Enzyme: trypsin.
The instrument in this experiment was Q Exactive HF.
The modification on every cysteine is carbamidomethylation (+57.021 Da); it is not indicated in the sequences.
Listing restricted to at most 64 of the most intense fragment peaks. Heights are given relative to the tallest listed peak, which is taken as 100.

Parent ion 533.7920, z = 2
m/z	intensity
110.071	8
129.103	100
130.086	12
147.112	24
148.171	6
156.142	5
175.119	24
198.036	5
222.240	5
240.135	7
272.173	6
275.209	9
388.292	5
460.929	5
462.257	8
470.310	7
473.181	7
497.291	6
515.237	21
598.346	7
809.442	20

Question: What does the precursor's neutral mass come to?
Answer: 1065.569 Da, i.e. (m/z − 1.00728) × 2.

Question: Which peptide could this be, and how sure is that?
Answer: {"KEYEELKK": "99%"}

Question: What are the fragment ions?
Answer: 129.103 -> y1-H2O, 147.112 -> y1, 809.442 -> y6, 130.086 -> y1-NH3, 275.209 -> y2, 240.135 -> b2-H2O, 388.292 -> y3

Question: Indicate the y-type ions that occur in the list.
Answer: y1, y2, y3 and y6.